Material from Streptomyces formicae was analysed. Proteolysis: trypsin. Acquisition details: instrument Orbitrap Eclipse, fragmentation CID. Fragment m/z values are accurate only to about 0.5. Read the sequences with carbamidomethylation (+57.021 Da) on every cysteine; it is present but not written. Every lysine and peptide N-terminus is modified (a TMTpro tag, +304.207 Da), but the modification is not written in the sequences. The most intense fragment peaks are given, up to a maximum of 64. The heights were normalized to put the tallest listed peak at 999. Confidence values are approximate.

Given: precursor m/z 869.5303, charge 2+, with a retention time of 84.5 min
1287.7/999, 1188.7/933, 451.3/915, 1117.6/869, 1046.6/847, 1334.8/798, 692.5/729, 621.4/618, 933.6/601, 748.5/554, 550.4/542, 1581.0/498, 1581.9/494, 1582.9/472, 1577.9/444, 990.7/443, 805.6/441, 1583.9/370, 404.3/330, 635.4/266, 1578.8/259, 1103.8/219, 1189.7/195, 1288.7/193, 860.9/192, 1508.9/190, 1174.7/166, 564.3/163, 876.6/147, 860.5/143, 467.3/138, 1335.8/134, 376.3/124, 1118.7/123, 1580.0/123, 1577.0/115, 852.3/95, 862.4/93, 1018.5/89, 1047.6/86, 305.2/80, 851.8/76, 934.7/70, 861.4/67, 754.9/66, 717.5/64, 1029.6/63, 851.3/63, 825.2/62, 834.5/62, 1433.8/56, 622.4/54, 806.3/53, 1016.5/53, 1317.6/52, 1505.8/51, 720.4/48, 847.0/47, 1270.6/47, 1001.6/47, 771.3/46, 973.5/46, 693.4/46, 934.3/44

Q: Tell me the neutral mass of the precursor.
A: 1737.046 Da. Working: subtract the proton mass 1.00728 from the m/z, then multiply by 2.

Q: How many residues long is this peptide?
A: The peptide has 11 residues.

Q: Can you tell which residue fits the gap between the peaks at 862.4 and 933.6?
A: The residue mass of alanine (A) is 71.0, which matches the gap of 71.2.

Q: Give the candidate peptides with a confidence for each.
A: VCALNALAAVK, 0.99

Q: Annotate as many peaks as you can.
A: 376.3 [a1+] | 404.3 [b1+] | 451.3 [y1+] | 550.4 [y2+] | 564.3 [b2+] | 621.4 [y3+] | 622.4 [y3+ iso1] | 635.4 [b3+] | 692.5 [y4+] | 693.4 [y4+ iso1] | 720.4 [a4+] | 748.5 [b4+] | 805.6 [y5+] | 834.5 [a5+] | 860.5 [precursor-H2O++] | 862.4 [b5+] | 876.6 [y6+] | 933.6 [b6+] | 973.5 [y7-NH3+] | 990.7 [y7+] | 1029.6 [b7-NH3+] | 1046.6 [b7+] | 1047.6 [b7+ iso1] | 1103.8 [y8+] | 1117.6 [b8+] | 1118.7 [b8+ iso1] | 1174.7 [y9+] | 1188.7 [b9+] | 1189.7 [b9+ iso1] | 1270.6 [b10-NH3+] | 1287.7 [b10+] | 1288.7 [b10+ iso1] | 1334.8 [y10+] | 1335.8 [y10+ iso1]

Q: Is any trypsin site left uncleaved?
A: None were missed.

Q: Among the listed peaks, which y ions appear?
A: y1, y2, y3, y4, y5, y6, y7, y8, y9 and y10.